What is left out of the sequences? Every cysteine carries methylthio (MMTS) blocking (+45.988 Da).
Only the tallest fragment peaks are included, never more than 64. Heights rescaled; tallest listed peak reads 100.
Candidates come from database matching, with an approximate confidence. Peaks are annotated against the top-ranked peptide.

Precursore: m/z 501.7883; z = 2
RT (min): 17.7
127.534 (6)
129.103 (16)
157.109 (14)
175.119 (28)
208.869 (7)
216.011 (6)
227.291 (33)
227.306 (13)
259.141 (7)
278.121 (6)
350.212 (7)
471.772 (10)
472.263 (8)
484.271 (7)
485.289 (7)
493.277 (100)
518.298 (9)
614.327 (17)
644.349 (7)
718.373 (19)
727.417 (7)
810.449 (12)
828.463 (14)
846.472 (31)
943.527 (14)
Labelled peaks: 157.109 -> y1-H2O | 175.119 -> y1 | 259.141 -> y2-NH3 | 485.289 -> b4 | 493.277 -> precursor-NH3++ | 518.298 -> y4 | 614.327 -> b5 | 718.373 -> y6 | 727.417 -> b6 | 810.449 -> b7-H2O | 828.463 -> b7 | 846.472 -> y7
Peptide call: RKAEEITR
Match confidence: 99%
Formula: C41H75N15O14; Calculated monoisotopic mass: 1001.5618 Da; Error: +0.3 ppm; Cleavages seen: 6 of 7

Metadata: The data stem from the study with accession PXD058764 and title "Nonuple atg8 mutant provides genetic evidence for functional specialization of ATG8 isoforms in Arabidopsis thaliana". The sample was taken from Arabidopsis thaliana. enzyme=trypsin. For these measurements the instrument was Orbitrap Exploris 480 and fragmentation was done by HCD.